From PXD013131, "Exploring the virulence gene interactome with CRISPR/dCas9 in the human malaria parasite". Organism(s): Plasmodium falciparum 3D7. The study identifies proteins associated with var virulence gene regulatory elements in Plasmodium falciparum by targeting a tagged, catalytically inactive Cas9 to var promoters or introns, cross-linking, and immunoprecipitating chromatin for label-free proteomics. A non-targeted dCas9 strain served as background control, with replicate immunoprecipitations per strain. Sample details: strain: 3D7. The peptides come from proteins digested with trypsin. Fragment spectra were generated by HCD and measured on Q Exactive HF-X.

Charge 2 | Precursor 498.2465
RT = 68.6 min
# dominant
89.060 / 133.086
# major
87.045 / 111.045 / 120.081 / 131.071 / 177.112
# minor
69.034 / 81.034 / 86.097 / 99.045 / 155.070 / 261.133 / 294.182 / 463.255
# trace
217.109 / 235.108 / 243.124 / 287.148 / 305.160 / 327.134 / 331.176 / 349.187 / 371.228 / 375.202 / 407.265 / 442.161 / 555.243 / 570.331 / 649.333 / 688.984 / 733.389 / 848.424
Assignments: y2 at 294.182, y3 at 407.265, y4 at 570.331, y5 at 733.389, y6 at 848.424, a2 at 235.108, imm. L/I at 86.097, imm. F at 120.081
Suggested sequence: FDYYLFK, probability 99%
Modifications: none
Precursor error: -1.6 ppm
Intensity explained: 17%
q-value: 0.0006
Species: Plasmodium falciparum
Residues the ladder does not order: F6-K7